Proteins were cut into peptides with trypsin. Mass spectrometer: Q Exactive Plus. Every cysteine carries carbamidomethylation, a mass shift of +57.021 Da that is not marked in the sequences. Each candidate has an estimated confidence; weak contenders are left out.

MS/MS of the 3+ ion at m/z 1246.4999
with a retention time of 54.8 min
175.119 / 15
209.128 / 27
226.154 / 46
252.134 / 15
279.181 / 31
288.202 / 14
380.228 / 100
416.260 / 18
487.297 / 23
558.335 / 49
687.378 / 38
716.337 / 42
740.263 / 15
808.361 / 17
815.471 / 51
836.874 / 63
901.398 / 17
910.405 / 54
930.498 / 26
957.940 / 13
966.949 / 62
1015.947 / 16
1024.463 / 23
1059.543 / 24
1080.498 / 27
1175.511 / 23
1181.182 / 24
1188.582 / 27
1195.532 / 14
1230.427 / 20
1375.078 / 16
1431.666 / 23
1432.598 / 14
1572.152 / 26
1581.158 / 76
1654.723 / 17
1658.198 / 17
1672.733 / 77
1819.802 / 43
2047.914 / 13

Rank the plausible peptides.
KPAT(ph)PAEDDEDDDIDLFGS(ph)DNEEEDKEAAQLR
Confidence: near certain

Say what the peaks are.
175.119 is y(1) | 209.128 is b(2)-17 | 226.154 is b(2) | 279.181 is b(3)-18 | 288.202 is y(2) | 380.228 is b(4)-98 | 416.260 is y(3) | 487.297 is y(4) | 558.335 is y(5) | 687.378 is y(6) | 716.337 is y(12)^2+ | 740.263 is b(13)^2+ | 808.361 is y(14)-98^2+ | 815.471 is y(7) | 836.874 is y(15)-98^2+ | 910.405 is y(16)-98^2+ | 930.498 is y(8) | 966.949 is y(17)-98^2+ | 1024.463 is y(18)-98^2+ | 1059.543 is y(9) | 1188.582 is y(10) | 1431.666 is y(12) | 1672.733 is y(15)-98 | 1819.802 is y(16)-98 | 2047.914 is y(18)-98

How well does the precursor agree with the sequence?
With a calculated m/z of 1246.5015, the error comes to -1.3 ppm.

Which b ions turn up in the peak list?
b2 and b13.

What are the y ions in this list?
y1, y2, y3, y4, y5, y6, y7, y8, y9, y10 and y12.

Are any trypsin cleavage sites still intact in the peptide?
1 altogether: after K26.